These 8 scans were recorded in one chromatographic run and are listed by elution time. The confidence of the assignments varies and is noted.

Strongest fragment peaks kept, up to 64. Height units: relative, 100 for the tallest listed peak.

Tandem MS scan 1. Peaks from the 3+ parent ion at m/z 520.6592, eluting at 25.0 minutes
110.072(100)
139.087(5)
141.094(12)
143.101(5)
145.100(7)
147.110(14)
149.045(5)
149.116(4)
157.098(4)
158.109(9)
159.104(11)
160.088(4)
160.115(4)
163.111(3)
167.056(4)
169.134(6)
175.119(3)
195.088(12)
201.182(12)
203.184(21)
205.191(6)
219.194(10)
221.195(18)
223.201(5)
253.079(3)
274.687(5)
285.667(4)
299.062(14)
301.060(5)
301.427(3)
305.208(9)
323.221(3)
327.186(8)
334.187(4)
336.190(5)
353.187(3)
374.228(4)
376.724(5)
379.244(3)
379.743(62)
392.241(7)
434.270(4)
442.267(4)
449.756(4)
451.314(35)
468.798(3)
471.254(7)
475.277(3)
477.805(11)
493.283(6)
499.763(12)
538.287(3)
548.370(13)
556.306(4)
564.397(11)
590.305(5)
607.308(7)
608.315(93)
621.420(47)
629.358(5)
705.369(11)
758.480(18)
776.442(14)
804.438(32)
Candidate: [iTRAQ8plex]-HQTVQLPK[iTRAQ8plex] isolated at M+1
Reliability: 0.50
Close rivals: something else, probability 0.50
Precursor neutral mass: 1558.956 Da (M+1 peak)
Labelled peaks:
110.072,immonium H
274.687,y2^2
285.667,b2^2
305.208,intact tag
327.186,b3-18^2
336.190,b3^2
376.724,b4-18^2
442.267,b1
449.756,b5^2
451.314,y1
548.370,y2

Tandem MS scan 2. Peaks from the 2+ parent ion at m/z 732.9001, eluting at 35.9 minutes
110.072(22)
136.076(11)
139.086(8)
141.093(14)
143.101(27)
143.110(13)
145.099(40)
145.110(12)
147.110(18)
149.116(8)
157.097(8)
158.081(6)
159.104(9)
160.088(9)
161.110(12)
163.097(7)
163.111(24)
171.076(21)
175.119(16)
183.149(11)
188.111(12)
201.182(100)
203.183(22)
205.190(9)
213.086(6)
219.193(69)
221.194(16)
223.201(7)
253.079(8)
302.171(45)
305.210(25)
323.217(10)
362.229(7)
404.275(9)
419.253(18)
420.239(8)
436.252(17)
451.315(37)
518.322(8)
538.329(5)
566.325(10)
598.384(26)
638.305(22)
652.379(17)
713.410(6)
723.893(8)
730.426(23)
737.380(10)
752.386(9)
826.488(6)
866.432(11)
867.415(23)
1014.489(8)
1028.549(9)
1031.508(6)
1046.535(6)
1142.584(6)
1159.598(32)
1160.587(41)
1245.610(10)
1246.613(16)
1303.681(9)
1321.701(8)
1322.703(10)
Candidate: [iTRAQ8plex]-NFADDFK[iTRAQ8plex]
Reliability: 0.95
Calculated monoisotopic mass: 1463.7870 Da
Mass error: -0.9 ppm
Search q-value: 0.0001
Source protein: Protein disulfide-isomerase (C7M84_004883, A0A423TJ95)
Protein positions: 279-285
Precursor neutral mass: 1463.786 Da
Labelled peaks:
305.210,intact tag
419.253,b1
451.315,y1
538.329,a2
566.325,b2
598.384,y2
713.410,y3
723.893,precursor-18^2
752.386,b4
867.415,b5
1014.489,b6
1046.535,y6

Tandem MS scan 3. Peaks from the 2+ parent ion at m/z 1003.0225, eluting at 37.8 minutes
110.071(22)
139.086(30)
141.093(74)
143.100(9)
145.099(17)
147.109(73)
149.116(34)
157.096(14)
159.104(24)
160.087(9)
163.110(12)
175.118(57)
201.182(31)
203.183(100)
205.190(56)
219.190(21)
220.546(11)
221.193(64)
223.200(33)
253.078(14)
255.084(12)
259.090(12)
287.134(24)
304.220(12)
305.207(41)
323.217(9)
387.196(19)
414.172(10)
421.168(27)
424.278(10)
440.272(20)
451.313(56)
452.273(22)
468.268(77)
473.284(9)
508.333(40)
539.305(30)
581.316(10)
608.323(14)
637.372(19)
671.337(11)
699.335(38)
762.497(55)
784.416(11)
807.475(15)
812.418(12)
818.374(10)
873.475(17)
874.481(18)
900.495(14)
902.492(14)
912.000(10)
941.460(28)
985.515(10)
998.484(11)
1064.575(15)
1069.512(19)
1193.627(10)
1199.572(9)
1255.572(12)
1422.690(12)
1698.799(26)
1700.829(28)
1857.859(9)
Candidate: [iTRAQ8plex]-YAC[Carbamidomethyl]IEGAEGIEGK[iTRAQ8plex]
Reliability: 0.99
Calculated monoisotopic mass: 2004.0448 Da
Mass error: -7.1 ppm
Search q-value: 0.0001
Source protein: MAM and LDL-receptor class A domain-containing protein 1 (C7M84_003985, A0A3R7P772)
Protein positions: 181-193
Precursor neutral mass: 2004.030 Da
Labelled peaks:
305.207,intact tag
440.272,a1
451.313,y1
468.268,b1
508.333,y2
539.305,b2
637.372,y3
671.337,a3
699.335,b3
807.475,y5
812.418,b4
941.460,b5
998.484,b6
1064.575,y8
1069.512,b7
1193.627,y9
1255.572,b9

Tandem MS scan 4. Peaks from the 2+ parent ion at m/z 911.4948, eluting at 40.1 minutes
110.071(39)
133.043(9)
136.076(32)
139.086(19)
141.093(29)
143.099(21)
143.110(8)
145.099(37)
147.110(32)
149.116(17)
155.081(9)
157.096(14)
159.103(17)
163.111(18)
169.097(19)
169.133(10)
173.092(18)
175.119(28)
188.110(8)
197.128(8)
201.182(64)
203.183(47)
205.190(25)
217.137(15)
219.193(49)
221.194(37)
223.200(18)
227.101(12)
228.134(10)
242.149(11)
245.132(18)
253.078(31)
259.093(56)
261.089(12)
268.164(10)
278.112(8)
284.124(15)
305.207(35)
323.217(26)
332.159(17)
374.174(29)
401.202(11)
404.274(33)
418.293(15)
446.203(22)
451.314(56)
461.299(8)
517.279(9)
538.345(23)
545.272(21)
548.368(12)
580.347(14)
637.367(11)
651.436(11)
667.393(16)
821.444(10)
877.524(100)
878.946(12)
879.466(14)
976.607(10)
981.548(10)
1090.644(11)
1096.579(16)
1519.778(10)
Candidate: ATIDPAYNVPELSK[iTRAQ8plex]
Reliability: 0.99
Calculated monoisotopic mass: 1820.9827 Da
Mass error: -4.2 ppm
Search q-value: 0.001
Precursor neutral mass: 1820.975 Da
Labelled peaks:
136.076,immonium Y
145.099,a2
155.081,b2-18
173.092,b2
268.164,b3-18
284.124,int DPA
332.159,int PAY
401.202,b4
446.203,int PAYN
451.314,y1
538.345,y2
545.272,int PAYNV
651.436,y3
877.524,y5
976.607,y6
1090.644,y7
1519.778,y11-17

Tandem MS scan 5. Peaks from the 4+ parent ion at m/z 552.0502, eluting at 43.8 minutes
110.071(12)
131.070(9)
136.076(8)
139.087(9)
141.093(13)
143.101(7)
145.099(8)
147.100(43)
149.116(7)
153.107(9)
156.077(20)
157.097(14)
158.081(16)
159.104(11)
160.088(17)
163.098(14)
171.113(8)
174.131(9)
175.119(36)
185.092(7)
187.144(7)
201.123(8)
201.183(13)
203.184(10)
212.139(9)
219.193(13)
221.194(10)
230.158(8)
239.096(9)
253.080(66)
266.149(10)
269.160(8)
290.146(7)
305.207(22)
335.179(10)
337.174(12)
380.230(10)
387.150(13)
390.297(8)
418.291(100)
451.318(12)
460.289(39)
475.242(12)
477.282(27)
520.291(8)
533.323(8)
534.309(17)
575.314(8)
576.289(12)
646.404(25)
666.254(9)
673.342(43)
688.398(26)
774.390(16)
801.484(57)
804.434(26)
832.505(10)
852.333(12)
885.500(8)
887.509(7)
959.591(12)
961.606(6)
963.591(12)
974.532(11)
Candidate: [iTRAQ8plex]-LPSSDVAVGTTVTPTGWGR
Reliability: 0.90
Calculated monoisotopic mass: 2204.1744 Da
Mass error: -1.2 ppm
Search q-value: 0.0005
Precursor neutral mass: 2204.172 Da
Labelled peaks:
175.119,y1
337.174,y6^2
387.150,int PSSD
390.297,a1
418.291,b1
475.242,y4
576.289,y5
673.342,y6
774.390,y7
804.434,b5
885.500,b6-18

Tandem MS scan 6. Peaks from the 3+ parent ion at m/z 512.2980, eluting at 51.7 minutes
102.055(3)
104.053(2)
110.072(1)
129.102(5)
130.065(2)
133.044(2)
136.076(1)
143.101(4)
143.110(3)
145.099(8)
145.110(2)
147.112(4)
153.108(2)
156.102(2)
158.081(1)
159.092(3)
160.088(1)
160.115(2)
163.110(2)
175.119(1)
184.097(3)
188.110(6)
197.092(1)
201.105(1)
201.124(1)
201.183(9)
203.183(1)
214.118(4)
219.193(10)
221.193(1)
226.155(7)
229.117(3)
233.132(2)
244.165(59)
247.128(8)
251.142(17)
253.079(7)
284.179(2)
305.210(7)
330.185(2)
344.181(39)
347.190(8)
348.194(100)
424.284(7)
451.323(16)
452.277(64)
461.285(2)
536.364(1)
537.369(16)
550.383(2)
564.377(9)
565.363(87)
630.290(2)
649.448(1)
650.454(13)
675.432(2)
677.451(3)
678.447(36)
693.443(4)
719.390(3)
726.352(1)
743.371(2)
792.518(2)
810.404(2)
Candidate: VNVEGMLVELK[iTRAQ8plex]
Reliability: 0.65
Close rivals: something else, probability 0.35
Precursor neutral mass: 1533.872 Da
Labelled peaks:
102.055,immonium E
104.053,immonium M
197.092,b2-17
214.118,b2
305.210,intact tag
451.323,y1
630.290,b6
675.432,y3-18
693.443,y3
726.352,b7-17
743.371,b7
792.518,y4

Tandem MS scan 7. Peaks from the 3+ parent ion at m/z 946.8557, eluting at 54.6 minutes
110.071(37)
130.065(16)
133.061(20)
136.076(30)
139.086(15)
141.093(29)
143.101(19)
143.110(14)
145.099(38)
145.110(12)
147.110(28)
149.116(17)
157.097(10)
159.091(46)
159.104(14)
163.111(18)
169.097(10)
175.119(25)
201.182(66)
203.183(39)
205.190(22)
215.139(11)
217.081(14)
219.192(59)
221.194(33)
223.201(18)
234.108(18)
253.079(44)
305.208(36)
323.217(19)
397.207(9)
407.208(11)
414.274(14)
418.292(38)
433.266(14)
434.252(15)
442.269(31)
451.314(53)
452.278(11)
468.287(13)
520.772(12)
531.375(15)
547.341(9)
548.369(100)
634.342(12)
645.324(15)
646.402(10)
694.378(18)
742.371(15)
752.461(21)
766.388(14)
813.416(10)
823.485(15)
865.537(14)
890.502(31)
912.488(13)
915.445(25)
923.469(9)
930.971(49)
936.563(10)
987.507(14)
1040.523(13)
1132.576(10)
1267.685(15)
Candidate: [iTRAQ8plex]-HGQDAVAGINLETIDILGFPK[iTRAQ8plex] plus a sodium ion in place of a proton (+21.982 Da), site not determined
Reliability: 0.90
Source protein: Alpha glucosidase (C7M84_017722, A0A423SJF6)
Protein positions: 805-825
Precursor neutral mass: 2837.545 Da
Labelled peaks:
110.071,immonium H
407.208,b5^2
414.274,a1
433.266,y5^2
442.269,b1
451.314,y1
520.772,b8^2
547.341,y7^2
548.369,y2
634.342,b10^2
742.371,b4
752.461,y4
766.388,b12^2
813.416,b5
865.537,y5
912.488,b6
930.971,b15^2
987.507,b16^2
1040.523,b8
1267.685,b10

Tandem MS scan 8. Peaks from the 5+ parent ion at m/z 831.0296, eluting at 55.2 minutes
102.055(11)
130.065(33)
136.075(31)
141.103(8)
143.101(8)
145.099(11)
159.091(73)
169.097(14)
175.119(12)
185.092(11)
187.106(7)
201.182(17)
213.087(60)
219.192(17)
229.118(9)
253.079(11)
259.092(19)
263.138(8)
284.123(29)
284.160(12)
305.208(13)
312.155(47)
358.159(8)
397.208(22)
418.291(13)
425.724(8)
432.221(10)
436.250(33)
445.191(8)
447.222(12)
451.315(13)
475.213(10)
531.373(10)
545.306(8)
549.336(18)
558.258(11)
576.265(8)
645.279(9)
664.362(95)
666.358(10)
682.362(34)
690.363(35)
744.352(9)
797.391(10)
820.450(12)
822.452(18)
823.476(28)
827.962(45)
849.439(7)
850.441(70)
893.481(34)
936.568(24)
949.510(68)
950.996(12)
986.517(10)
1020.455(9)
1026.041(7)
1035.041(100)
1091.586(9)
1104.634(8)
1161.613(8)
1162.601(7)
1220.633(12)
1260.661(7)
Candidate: [iTRAQ8plex]-MIDWVPDVYTSVEELPADMPQSLK[iTRAQ8plex]DHIQER isolated at M+1
Reliability: 0.99
Calculated monoisotopic mass: 4149.1012 Da
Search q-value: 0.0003
Source protein: Sodium potassium-transporting ATPase subunit beta (C7M84_008757, A0A3R7M5U5)
Protein positions: 208-237
Precursor neutral mass: 4150.112 Da (M+1 peak)
Labelled peaks:
102.055,immonium E
136.075,immonium Y
141.103,int PA-28
159.091,immonium W
169.097,int PA
175.119,y1
185.092,int PD-28
187.106,int SV
213.087,int PD
229.118,int ID
259.092,int EE
263.138,int VY
284.123,int PAD
312.155,int VPD
358.159,int VEE
397.208,int LPAD
432.221,y3
436.250,b1
445.191,int SVEE
545.306,y4
549.336,b2
576.265,int PDVYT
664.362,b3
682.362,y5
690.363,y15^3
797.391,y6
822.452,a4
827.962,y11^2
850.441,b4
893.481,y12^2
949.510,b5
950.996,y13^2
986.517,y14^2
1026.041,y15-18^2
1035.041,y15^2
1091.586,y16^2
1220.633,y18^2
1260.661,b8

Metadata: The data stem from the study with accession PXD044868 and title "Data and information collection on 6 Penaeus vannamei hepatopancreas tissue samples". Sample: Penaeus vannamei. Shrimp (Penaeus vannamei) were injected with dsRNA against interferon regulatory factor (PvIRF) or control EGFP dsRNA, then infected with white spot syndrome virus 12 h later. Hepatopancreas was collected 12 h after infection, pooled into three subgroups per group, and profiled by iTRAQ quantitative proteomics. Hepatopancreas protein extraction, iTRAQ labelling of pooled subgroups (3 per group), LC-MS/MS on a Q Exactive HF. Sample conditions: material: hepatopancreas; treatment: white spot syndrome virus infection; time: 12 h post infection. Peptides were produced with trypsin as the protease. Note that the instrument was Q Exactive HF.